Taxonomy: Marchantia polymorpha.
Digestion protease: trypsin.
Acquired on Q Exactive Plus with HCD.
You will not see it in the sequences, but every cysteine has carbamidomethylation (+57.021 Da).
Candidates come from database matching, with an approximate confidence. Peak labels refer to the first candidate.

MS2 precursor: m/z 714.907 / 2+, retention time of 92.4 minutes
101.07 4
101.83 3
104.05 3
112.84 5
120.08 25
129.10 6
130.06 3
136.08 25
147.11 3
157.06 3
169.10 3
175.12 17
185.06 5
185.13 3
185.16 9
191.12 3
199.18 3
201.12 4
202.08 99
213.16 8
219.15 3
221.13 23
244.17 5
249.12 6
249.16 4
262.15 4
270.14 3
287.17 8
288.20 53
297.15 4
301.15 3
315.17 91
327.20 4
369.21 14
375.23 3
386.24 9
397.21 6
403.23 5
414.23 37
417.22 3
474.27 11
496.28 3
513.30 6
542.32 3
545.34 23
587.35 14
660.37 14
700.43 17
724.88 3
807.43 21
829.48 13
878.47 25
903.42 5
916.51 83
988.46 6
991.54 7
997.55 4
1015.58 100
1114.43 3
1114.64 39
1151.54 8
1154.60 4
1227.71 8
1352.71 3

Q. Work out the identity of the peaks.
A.
y1 +R	175.12
y2 +I	288.20
y3 +D	403.23
y4 +A	474.27
y5 +I	587.35
y6 +L	700.43
y7 +E	829.48
y8 +S	916.51
y9 +V	1015.58
y10 +V	1114.64
b2 +SN	202.08
b3 +L	315.17
b4 +V	414.23
b5 +V	513.30
b2-NH3	185.06
b3-H2O	297.15
b4-NH3	397.21
b5-NH3	496.28
a3	287.17
a4	386.24
internal-IA	185.13
internal-LV-CO	185.16
internal-LV	213.16
internal-NLV	327.20

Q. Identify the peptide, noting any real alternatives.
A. SNLVVSELIADIR - almost certain